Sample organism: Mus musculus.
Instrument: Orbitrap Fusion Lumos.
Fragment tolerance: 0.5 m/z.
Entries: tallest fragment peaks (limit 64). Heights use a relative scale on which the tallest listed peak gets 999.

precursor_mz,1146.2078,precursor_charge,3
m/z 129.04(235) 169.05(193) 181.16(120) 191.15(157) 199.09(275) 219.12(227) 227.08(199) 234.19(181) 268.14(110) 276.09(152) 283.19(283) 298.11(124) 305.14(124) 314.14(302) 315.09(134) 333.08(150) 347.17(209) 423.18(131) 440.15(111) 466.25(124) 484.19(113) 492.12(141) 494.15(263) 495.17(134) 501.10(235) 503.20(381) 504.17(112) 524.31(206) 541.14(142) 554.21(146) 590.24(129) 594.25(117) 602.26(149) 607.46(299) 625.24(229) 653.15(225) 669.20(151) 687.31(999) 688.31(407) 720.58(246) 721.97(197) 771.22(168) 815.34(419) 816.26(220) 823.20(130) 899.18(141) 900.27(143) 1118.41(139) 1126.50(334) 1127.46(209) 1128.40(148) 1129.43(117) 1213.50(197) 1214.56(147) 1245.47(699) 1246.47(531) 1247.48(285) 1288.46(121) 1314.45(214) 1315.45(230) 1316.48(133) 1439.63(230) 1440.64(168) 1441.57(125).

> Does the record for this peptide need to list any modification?
Yes, specifically phosphorylation on T17.

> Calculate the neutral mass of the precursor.
It is 3435.602 Da, since (m/z − 1.00728) × 3 gives that value.

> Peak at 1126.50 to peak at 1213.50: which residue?
Delta = 87.00; match: serine (S) (residue mass 87.03).

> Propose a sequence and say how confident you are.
{"AFQFVETHGEVCPANWT[Phospho]PESPTIKPSPTASK": "95%"}

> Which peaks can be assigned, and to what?
234.19 y2; 305.14 y3; 503.20 y5; 590.24 y6; 687.31 y7; 815.34 y8; 1126.50 y11; 1213.50 y12; 607.46 y12^2; 1439.63 y14; 720.58 y14^2; 541.14 y15^3; 219.12 b2; 347.17 b3; 494.15 b4; 823.20 b7; 1245.47 b11; 129.04 y1-18; 1118.41 a10; 504.17 y5 13C; 688.31 y7 13C; 816.26 y8 13C; 1127.46 y11 13C; 1214.56 y12 13C; 1246.47 b11 13C; 1440.64 y14 13C

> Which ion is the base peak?
Peak m/z 687.31 -> y7: the last 7 residues (PSPTASK), charge 1+.